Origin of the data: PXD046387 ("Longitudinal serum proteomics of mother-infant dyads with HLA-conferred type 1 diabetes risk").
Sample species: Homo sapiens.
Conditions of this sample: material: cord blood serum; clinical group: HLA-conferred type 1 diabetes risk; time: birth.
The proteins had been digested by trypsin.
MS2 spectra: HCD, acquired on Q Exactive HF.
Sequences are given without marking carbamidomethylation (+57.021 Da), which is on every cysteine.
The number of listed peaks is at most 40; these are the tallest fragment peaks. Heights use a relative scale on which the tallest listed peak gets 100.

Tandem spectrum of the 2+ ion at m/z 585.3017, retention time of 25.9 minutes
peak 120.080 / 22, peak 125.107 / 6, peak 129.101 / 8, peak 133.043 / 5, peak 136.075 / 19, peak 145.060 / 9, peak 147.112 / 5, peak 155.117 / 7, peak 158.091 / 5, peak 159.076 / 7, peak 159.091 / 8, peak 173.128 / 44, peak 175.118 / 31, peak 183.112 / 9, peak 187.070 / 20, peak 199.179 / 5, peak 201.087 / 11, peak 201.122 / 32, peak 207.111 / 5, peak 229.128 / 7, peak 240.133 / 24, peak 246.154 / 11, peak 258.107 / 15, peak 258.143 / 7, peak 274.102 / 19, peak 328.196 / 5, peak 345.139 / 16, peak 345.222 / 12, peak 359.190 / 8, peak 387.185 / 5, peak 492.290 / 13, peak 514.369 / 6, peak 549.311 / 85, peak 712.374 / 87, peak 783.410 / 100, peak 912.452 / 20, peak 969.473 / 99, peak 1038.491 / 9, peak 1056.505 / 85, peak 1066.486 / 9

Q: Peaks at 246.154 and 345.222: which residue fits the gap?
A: The gap comes to 99.068. The residue that fits is valine (V), residue mass 99.068.

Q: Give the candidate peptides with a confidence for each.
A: LSGEAYGFVAR
Posterior probability: 99%

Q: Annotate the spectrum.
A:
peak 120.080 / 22 imm. F, peak 125.107 / 6 none, peak 129.101 / 8 none, peak 133.043 / 5 none, peak 136.075 / 19 imm. Y, peak 145.060 / 9 int. SG, peak 147.112 / 5 none, peak 155.117 / 7 none, peak 158.091 / 5 y1-NH3, peak 159.076 / 7 int. GE-CO, peak 159.091 / 8 none, peak 173.128 / 44 a2, peak 175.118 / 31 y1, peak 183.112 / 9 b2-H2O, peak 187.070 / 20 int. GE, peak 199.179 / 5 none, peak 201.087 / 11 int. EA, peak 201.122 / 32 b2, peak 207.111 / 5 none, peak 229.128 / 7 y2-NH3, peak 240.133 / 24 b3-H2O, peak 246.154 / 11 y2, peak 258.107 / 15 int. GEA, peak 258.143 / 7 b3, peak 274.102 / 19 int. SGE, peak 328.196 / 5 y3-NH3, peak 345.139 / 16 int. SGEA, peak 345.222 / 12 y3, peak 359.190 / 8 a4, peak 387.185 / 5 b4, peak 492.290 / 13 y4, peak 514.369 / 6 none, peak 549.311 / 85 y5, peak 712.374 / 87 y6, peak 783.410 / 100 y7, peak 912.452 / 20 y8, peak 969.473 / 99 y9, peak 1038.491 / 9 y10-H2O, peak 1056.505 / 85 y10, peak 1066.486 / 9 none